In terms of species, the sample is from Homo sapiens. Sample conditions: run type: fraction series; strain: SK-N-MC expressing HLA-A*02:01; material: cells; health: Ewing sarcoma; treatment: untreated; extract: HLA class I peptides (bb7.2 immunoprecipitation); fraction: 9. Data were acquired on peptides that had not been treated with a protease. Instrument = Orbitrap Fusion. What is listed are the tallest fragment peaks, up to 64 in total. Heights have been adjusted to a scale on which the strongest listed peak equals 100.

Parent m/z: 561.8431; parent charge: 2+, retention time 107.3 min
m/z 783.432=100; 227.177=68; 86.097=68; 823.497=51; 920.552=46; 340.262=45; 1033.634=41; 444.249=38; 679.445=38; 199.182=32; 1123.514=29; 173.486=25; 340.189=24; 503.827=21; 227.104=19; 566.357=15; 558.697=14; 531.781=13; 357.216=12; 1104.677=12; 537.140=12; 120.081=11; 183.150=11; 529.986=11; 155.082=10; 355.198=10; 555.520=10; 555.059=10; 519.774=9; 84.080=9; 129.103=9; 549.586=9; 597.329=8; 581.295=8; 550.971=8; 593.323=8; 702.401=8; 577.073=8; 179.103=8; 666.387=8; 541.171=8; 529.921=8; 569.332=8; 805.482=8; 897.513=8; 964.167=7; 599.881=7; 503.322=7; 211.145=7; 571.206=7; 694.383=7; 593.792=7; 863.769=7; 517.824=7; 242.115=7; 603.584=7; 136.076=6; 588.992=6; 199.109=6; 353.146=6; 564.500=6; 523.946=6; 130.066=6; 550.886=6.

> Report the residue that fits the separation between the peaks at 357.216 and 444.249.
gap=87.033; residue=serine (S); residue mass=87.032

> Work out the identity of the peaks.
357.22	y4
444.25	y5 +S
783.43	y8 +PEL
227.18	b2 +LL
340.26	b3 +L
566.36	b5 +PE
679.45	b6 +L
823.50	b8 +SG
920.55	b9 +P
1033.63	b10 +L
805.48	b8-H2O
199.18	a2
155.08	int. GP
183.15	int. LP-CO
199.11	int. PE-CO
211.15	int. LP
227.10	int. PE
242.12	int. SGP
340.19	int. LPE
355.20	int. LSGP
581.30	int. PELSGP
86.10	imm L/I

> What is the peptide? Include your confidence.
LLLPELSGPLA
Posterior probability: 99%
Alternatives: none

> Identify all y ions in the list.
y4, y5 and y8.

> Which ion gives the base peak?
m/z 783.432 corresponds to y8, i.e. the last 8 residues (PELSGPLA), charge 1+.